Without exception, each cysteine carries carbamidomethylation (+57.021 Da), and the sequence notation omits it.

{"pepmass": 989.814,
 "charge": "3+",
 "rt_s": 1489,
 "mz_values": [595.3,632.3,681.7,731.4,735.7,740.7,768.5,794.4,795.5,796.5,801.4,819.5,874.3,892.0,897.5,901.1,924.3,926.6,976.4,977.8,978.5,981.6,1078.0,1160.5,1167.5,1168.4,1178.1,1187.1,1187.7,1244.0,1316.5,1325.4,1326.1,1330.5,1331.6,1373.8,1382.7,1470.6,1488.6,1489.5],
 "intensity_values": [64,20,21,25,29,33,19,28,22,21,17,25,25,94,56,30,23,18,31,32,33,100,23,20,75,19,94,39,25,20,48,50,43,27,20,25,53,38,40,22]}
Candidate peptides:
- TTTIHNAPDATSAVVGTYN(+0.98)AGETVNYNGK (confidence 0.85)
Theoretical neutral mass: 2966.3894 Da | Intensity explained: 66% | Cleavages seen: 10 of 28 | Protein match: Cell wall hydrolase/muramidase (acm2, F9URD9) | Order not fixed by the main ion series: T1-V14, G16-T17, N19-A20, E22-V24, G28-K29
Fragment matches:
| m/z | ion |
|---|---|
| 595.3 | y5 |
| 681.7 | b14-H2O²⁺ |
| 731.4 | b15-H2O²⁺ |
| 740.7 | b15²⁺ |
| 794.4 | y15²⁺ |
| 819.5 | b17²⁺ |
| 892.0 | b18-H2O²⁺ |
| 901.1 | b18²⁺ |
| 924.3 | y8 |
| 981.6 | y9 |
| 1078.0 | b22-H2O²⁺ |
| 1167.5 | y11 |
| 1168.4 | y11+i |
| 1178.1 | b24-H2O²⁺ |
| 1187.1 | b24²⁺ |
| 1244.0 | b25²⁺ |
| 1325.4 | b26²⁺ |
| 1330.5 | y12 |
| 1331.6 | y12+i |
| 1373.8 | b27-H2O²⁺ |
| 1382.7 | b27²⁺ |
| 1488.6 | y14 |
| 1489.5 | y14+i |

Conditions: The specimen is from Lactiplantibacillus plantarum WCFS1. Sample details: strain: WCFS1; material: culture supernatant proteins; medium: chemically defined medium; extract: TCA precipitation, SDS-PAGE gel slices; genotype: wild type; fraction: gel slice 2. Proteins were proteolysed with trypsin. Instrument: LTQ Orbitrap, CID. Fragment masses are of low resolution, good to about 0.5 m/z.